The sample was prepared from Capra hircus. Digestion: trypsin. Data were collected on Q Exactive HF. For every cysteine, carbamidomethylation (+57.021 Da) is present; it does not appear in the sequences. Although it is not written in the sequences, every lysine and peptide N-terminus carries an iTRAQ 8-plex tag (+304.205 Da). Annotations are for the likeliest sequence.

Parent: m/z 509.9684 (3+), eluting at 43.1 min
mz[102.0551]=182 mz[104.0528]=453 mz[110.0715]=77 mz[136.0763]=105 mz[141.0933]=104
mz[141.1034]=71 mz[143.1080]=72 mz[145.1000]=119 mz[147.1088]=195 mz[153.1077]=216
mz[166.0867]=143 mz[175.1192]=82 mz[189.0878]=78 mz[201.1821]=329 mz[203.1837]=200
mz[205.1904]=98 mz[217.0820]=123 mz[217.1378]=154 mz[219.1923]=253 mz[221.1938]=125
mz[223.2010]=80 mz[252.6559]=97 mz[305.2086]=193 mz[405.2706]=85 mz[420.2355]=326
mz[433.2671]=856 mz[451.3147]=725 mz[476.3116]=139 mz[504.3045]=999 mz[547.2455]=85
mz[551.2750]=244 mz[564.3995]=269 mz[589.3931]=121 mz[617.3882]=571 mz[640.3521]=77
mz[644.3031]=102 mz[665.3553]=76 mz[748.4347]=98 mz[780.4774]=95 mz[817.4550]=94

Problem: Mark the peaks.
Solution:
102.0551,imm. E
104.0528,imm. M
189.0878,internal-SE-CO
217.0820,internal-SE
305.2086,intact tag
405.2706,a1
433.2671,b1
451.3147,y1
476.3116,a2
504.3045,b2
564.3995,y2
589.3931,a3
617.3882,b3
748.4347,b4
780.4774,y4
817.4550,b5-H2O

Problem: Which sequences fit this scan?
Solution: QALMSELK
Match confidence: secure
Close rivals: none in contention

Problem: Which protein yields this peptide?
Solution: Platelet-derived growth factor receptor beta (PDGFRB, A0A8C2NBM8), residues 693 to 700 (not unique: other genes encoding it, 2).